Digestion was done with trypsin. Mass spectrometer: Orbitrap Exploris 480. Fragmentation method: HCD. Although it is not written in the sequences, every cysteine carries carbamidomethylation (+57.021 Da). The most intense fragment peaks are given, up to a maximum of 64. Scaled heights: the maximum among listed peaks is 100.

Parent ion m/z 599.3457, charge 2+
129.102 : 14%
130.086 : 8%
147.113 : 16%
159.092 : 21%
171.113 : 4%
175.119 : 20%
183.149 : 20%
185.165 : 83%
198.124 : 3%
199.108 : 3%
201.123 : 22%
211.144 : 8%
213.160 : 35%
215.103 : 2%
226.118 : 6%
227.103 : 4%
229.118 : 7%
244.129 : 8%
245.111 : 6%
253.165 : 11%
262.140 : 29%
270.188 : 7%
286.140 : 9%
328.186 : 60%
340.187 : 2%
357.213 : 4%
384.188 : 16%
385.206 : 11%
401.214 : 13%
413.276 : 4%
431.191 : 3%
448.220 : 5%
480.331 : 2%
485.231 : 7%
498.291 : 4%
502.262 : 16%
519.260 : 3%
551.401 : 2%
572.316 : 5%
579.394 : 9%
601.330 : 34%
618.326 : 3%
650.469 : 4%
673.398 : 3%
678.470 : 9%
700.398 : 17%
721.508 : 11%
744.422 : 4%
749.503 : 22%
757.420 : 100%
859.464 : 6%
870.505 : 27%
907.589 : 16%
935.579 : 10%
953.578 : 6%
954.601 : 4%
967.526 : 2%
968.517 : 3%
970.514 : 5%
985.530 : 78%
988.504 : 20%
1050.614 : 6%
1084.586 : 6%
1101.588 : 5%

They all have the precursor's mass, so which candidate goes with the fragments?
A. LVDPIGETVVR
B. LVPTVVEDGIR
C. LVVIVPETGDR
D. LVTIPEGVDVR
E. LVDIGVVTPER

It's E: LVDIGVVTPER. How many b and y ions does each candidate match? 6 for A, 4 for B, 5 for C, 4 for D and 11 for E.

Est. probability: 0.99
Peak labels: 175.119: y1 | 401.214: y3 | 502.262: y4 | 601.330: y5 | 700.398: y6 | 757.420: y7 | 870.505: y8 | 985.530: y9 | 213.160: b2 | 328.186: b3 | 498.291: b5 | 384.188: y3-NH3 | 485.231: y4-NH3 | 967.526: y9-H2O | 185.165: a2 | 171.113: int(IG) | 199.108: int(TP) | 201.123: int(VT) | 215.103: int(VD) | 227.103: int(PE) | 229.118: int(DI) | 286.140: int(DIG) | 357.213: int(GVVT) | 385.206: int(VDIG)